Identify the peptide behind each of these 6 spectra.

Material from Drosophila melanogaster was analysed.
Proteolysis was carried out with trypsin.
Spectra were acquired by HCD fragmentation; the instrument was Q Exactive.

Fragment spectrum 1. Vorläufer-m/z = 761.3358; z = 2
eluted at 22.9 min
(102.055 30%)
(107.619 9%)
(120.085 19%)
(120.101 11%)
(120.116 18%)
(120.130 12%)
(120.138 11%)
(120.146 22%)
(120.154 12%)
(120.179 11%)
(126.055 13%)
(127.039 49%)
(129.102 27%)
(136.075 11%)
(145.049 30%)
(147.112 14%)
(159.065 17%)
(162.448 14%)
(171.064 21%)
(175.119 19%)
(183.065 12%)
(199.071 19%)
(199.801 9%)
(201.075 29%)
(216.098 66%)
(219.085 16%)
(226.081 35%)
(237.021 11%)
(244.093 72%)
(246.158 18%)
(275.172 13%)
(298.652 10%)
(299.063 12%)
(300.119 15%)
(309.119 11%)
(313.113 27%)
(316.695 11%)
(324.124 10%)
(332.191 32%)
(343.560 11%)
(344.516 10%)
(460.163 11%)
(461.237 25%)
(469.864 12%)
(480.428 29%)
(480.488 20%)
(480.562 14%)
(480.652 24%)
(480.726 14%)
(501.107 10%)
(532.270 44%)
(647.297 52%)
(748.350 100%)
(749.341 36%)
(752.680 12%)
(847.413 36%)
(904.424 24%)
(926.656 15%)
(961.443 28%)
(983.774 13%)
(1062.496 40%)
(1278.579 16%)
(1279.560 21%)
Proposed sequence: NESETNVTN[+0.9840]AEGGAK - 0.99
Fragment annotation: [(102.055, "imm E"), (129.102, "y1-H2O"), (147.112, "y1"), (216.098, "a2"), (226.081, "b2-H2O"), (244.093, "b2"), (275.172, "y3"), (313.113, "b3-H2O"), (332.191, "y4"), (460.163, "b4"), (461.237, "y5"), (532.270, "y6"), (647.297, "y7"), (748.350, "y8"), (847.413, "y9"), (961.443, "y10"), (1062.496, "y11"), (1278.579, "y13")]

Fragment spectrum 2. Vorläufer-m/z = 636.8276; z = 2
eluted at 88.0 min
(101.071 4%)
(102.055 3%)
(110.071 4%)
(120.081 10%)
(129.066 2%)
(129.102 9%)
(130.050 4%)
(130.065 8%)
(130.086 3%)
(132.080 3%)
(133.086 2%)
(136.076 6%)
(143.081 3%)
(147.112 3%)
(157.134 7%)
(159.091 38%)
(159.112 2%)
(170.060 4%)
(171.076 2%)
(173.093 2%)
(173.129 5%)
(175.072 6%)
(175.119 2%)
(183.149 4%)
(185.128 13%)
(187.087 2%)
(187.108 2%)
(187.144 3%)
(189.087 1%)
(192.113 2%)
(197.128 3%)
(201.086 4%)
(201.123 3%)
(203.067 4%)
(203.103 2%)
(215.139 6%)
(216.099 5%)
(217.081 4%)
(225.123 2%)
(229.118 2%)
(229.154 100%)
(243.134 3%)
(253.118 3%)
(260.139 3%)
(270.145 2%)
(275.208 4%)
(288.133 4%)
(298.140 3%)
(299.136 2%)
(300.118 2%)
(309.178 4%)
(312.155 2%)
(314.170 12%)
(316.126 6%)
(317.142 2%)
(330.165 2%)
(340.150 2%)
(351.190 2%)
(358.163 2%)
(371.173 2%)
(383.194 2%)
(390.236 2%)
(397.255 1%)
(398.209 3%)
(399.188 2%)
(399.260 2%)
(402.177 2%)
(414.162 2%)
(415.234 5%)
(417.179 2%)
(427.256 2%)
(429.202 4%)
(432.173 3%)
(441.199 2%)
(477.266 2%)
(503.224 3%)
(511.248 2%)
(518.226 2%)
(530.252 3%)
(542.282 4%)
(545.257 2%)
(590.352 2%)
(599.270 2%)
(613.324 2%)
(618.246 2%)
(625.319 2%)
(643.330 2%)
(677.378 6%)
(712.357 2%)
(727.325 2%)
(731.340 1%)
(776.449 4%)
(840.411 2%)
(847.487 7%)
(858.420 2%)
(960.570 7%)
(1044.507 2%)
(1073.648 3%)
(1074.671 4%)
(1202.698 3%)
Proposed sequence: IAELDTSQWPL - 0.99
Fragment annotation: [(101.071, "imm Q"), (102.055, "imm E"), (157.134, "a2"), (159.091, "imm W"), (171.076, "int TS-H2O"), (173.093, "int AE-CO"), (185.128, "b2"), (189.087, "int TS"), (201.086, "int AE"), (201.123, "int LD-CO"), (215.139, "int EL-CO"), (216.099, "int SQ"), (217.081, "int DT"), (225.123, "int EL-H2O"), (229.118, "int LD"), (229.154, "y2"), (243.134, "int EL"), (312.155, "int LDT-H2O"), (314.170, "b3"), (330.165, "int LDT"), (340.150, "int ELD-H2O"), (358.163, "int ELD"), (399.260, "a4"), (402.177, "int SQW"), (415.234, "y3"), (427.256, "b4"), (429.202, "int AELD"), (432.173, "int DTSQ"), (503.224, "int TSQW"), (542.282, "b5"), (625.319, "b6-H2O"), (643.330, "b6"), (712.357, "b7-H2O"), (840.411, "b8-H2O"), (858.420, "b8"), (1044.507, "b9")]

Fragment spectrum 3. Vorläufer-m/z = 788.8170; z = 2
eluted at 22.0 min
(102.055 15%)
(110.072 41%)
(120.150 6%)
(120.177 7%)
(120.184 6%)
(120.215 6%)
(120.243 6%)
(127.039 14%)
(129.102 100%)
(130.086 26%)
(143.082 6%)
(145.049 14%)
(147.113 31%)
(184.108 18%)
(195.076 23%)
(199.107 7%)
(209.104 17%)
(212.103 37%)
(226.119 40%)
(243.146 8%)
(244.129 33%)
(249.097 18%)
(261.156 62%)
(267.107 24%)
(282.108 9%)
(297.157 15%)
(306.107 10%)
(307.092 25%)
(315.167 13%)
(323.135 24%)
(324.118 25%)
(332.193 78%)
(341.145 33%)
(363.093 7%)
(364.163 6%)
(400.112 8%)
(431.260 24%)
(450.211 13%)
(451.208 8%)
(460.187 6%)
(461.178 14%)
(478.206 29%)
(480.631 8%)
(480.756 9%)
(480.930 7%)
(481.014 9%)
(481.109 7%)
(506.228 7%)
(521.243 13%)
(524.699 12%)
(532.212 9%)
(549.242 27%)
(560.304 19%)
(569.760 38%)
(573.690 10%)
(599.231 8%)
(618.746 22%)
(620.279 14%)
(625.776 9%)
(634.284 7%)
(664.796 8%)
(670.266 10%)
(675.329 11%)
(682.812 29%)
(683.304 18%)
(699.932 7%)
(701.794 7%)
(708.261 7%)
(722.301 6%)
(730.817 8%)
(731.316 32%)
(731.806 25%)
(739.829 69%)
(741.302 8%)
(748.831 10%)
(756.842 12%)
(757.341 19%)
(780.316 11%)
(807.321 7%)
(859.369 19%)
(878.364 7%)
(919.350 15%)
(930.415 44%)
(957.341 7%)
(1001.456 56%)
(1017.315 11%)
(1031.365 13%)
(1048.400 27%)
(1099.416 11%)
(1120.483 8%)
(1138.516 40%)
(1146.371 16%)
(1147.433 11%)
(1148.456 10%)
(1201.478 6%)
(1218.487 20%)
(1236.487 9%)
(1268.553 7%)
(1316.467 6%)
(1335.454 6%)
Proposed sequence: NPEHAAS[+79.9663]DDEVANK - 0.98
Fragment annotation: [(102.055, "imm E"), (110.072, "imm H"), (129.102, "y1-H2O"), (130.086, "y1-NH3"), (143.082, "int AA"), (147.113, "y1"), (184.108, "a2"), (195.076, "b2-NH3"), (209.104, "int HA"), (212.103, "b2"), (243.146, "y2-H2O"), (244.129, "y2-NH3"), (249.097, "int EH-H2O"), (261.156, "y2"), (267.107, "int EH"), (315.167, "y3-NH3"), (323.135, "b3-H2O"), (324.118, "b3-NH3"), (332.193, "y3"), (341.145, "b3"), (364.163, "int PEH"), (431.260, "y4"), (450.211, "a4"), (461.178, "b4-NH3"), (478.206, "b4"), (521.243, "a5"), (524.699, "b10-H3PO4 2+"), (532.212, "b5-NH3"), (549.242, "b5"), (560.304, "y5"), (569.760, "y11-H3PO4 2+"), (573.690, "b10 2+"), (618.746, "y11 2+"), (620.279, "b6"), (634.284, "y12-H3PO4 2+"), (675.329, "y6"), (682.812, "y13-H3PO4 2+"), (739.829, "p-H3PO4 2+"), (919.350, "b9-H3PO4"), (930.415, "y9-H3PO4"), (1001.456, "y10-H3PO4"), (1048.400, "b10-H3PO4"), (1138.516, "y11-H3PO4"), (1146.371, "b10"), (1236.487, "y11"), (1316.467, "b12")]

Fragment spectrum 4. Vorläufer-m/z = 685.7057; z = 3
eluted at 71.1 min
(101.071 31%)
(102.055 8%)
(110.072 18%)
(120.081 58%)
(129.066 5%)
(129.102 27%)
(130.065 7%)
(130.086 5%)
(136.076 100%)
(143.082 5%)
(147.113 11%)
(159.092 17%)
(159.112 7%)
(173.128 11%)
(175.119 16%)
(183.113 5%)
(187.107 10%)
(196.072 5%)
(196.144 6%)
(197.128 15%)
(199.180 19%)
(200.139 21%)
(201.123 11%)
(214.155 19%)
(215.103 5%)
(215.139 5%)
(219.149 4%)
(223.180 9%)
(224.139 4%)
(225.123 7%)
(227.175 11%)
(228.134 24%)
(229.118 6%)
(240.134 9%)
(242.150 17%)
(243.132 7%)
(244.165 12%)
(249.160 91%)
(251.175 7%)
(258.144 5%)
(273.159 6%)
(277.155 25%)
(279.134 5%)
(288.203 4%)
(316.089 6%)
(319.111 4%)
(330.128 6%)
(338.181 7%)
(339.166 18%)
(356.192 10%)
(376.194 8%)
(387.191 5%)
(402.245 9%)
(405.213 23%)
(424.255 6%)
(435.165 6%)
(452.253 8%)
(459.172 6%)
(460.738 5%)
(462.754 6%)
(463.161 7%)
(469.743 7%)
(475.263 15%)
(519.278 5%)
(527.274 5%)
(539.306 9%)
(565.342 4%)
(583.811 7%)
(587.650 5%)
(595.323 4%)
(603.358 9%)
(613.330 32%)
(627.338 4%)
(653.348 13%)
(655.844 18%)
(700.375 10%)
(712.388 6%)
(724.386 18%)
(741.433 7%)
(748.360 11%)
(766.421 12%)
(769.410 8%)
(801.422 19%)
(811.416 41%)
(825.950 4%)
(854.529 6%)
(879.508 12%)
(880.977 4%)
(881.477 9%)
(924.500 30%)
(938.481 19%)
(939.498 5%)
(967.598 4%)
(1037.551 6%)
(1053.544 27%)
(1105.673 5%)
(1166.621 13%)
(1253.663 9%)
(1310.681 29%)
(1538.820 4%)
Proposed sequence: YIQINIGSLELSANHNIR - 0.99
Fragment annotation: [(101.071, "imm Q"), (102.055, "imm E"), (110.072, "imm H"), (136.076, "imm Y"), (173.128, "int SL-CO"), (175.119, "y1"), (183.113, "int SL-H2O"), (200.139, "int IN-CO"), (201.123, "int SL"), (214.155, "int IQ-CO"), (215.139, "int LE-CO"), (225.123, "int LE-H2O"), (228.134, "int IN"), (240.134, "int IGS-H2O"), (242.150, "int IQ"), (243.132, "int LE"), (249.160, "a2"), (258.144, "int IGS"), (277.155, "b2"), (288.203, "y2"), (356.192, "int QIN"), (402.245, "y3"), (405.213, "b3"), (462.754, "y8 2+"), (527.274, "y9 2+"), (539.306, "y4"), (627.338, "y11 2+"), (653.348, "y5"), (655.844, "y12 2+"), (712.388, "y13 2+"), (724.386, "y6"), (769.410, "y14 2+"), (811.416, "y7"), (825.950, "y15 2+"), (880.977, "y16-H2O 2+"), (924.500, "y8"), (1053.544, "y9"), (1166.621, "y10"), (1253.663, "y11"), (1310.681, "y12")]

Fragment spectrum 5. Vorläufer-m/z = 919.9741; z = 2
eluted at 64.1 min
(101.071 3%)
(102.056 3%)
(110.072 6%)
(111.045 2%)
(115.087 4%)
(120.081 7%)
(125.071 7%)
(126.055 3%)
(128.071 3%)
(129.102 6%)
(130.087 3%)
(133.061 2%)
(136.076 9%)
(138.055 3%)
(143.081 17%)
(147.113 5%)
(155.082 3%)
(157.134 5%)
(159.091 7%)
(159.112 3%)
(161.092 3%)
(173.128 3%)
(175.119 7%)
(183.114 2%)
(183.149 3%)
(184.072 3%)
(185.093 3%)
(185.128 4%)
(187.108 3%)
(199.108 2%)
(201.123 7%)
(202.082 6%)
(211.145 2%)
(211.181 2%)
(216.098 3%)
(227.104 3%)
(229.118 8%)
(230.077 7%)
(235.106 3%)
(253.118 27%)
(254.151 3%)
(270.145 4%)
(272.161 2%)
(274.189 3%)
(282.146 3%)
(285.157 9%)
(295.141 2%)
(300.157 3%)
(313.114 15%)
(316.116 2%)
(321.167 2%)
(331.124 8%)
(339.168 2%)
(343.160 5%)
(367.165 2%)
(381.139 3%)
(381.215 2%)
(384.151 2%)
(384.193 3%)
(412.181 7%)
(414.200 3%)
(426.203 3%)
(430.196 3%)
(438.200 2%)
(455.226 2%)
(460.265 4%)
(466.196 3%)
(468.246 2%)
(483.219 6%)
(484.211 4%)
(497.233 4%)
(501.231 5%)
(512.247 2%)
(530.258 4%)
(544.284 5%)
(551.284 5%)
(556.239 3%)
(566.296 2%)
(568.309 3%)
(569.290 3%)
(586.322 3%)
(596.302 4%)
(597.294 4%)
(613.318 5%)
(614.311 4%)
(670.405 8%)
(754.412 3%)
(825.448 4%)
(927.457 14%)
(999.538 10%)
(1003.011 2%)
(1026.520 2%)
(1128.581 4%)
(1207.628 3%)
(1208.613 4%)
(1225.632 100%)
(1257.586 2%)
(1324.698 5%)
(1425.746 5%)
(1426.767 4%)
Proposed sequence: ALN[+0.9840]NTVPEGGSQPIWVR - 0.85; ALNN[+0.9840]TVPEGGSQPIWVR - 0.10
Localization is not certain.
Fragment annotation, taking the likeliest candidate: [(101.071, "imm Q"), (102.056, "imm E"), (157.134, "a2"), (159.091, "imm W"), (175.119, "y1"), (184.072, "int GGS-H2O"), (185.128, "b2"), (202.082, "int GGS"), (272.161, "a3"), (274.189, "y2"), (282.146, "b3-H2O"), (300.157, "b3"), (313.114, "int N[+0.9840]NT-H2O"), (331.124, "int N[+0.9840]NT"), (343.160, "int LN[+0.9840]N"), (414.200, "b4"), (430.196, "int N[+0.9840]NTV"), (460.265, "y3"), (497.233, "b5-H2O"), (556.239, "int PEGGSQ"), (586.322, "a6"), (596.302, "b6-H2O"), (597.294, "b6-NH3"), (613.318, "y11 2+"), (614.311, "b6"), (670.405, "y5"), (999.538, "y9"), (1128.581, "y10"), (1207.628, "y11-H2O"), (1208.613, "y11-NH3"), (1225.632, "y11"), (1324.698, "y12"), (1425.746, "y13")]

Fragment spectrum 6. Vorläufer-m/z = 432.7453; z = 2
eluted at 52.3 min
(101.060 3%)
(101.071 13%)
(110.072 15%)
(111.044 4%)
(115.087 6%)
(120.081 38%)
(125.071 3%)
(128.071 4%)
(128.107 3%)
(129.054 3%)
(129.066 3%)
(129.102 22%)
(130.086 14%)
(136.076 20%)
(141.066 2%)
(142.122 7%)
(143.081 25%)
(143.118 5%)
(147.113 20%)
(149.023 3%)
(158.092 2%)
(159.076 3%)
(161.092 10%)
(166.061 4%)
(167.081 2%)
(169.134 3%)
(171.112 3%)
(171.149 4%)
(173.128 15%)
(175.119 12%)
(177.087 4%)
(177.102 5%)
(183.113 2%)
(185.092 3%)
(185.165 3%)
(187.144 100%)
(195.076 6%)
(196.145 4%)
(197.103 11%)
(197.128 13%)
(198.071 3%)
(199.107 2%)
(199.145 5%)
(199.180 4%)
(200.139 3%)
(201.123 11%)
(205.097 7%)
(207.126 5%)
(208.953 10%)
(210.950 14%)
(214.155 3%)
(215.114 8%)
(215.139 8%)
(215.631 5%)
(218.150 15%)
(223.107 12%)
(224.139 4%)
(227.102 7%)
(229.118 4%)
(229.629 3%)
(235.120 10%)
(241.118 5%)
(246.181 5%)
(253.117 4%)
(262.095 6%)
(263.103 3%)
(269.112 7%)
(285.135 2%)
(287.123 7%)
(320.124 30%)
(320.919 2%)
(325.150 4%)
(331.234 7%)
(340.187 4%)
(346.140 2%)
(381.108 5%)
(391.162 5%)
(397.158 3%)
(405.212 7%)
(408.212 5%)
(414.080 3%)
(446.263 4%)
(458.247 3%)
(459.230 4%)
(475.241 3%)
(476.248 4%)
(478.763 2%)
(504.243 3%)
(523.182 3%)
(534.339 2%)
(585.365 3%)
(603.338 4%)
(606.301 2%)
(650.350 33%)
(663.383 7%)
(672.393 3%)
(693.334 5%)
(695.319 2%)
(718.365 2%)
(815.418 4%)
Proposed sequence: TIGFDIAK - 0.95
Fragment annotation: [(120.081, "imm F"), (129.102, "y1-H2O"), (130.086, "y1-NH3"), (147.113, "y1"), (187.144, "a2"), (197.128, "b2-H2O"), (200.139, "y2-H2O"), (201.123, "y2-NH3"), (215.139, "b2"), (218.150, "y2"), (320.124, "int GFD"), (331.234, "y3"), (446.263, "y4"), (650.350, "y6")]